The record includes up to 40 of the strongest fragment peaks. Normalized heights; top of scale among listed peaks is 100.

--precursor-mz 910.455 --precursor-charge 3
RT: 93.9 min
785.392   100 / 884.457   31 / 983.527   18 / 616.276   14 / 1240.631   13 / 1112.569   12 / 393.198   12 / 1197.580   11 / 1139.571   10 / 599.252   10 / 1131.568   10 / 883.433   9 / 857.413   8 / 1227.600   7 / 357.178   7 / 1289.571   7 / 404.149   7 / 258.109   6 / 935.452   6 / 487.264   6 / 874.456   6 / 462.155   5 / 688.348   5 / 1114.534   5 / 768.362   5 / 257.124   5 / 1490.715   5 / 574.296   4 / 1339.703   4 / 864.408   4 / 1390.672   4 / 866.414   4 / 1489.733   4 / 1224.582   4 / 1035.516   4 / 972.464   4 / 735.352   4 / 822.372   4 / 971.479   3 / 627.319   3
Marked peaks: {"y4": 487.26, "y5 +S": 574.30, "y6 +N": 688.35, "y7 +P": 785.39, "y7²⁺": 393.20, "y8 +V": 884.46, "y9 +V": 983.53, "y10 +E": 1112.57, "y11 +Q": 1240.63, "y12 +V": 1339.70, "b3 +AAN": 257.12, "b6 +PDF": 616.28, "b9 +PAV": 883.43, "b12 +SSG": 1114.53, "b13 +I": 1227.60, "b14 +Y": 1390.67, "b15 +V": 1489.73, "y7-NH3": 768.36, "b6-NH3": 599.25, "b9-NH3": 866.41, "QE internal": 258.11, "VQE internal": 357.18, "PDFPAV internal": 627.32, "b15 M+1": 1490.72}
Proposed sequence: AANPDFPAVSSGIYVQEVVPNSPSQR
Chance of being right: 99%
Elemental formula: C120H185N33O40; Calculated mass: 2728.3457 Da; Matched intensity: 76%; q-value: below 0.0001; From protein: Serine protease HTRA3 (Htra3, Q9D236); Position in protein: 380-405; Taxon: Mus musculus; Neutral mass: 2728.343 Da

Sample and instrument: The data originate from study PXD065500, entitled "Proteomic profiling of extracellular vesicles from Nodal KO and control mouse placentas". The sample is from Mus musculus. Sample conditions: material: placental extracellular vesicles; time: embryonic day 10.5; extract: size exclusion chromatography EVs, gel band. Protease used: trypsin. Instrument = Orbitrap Fusion.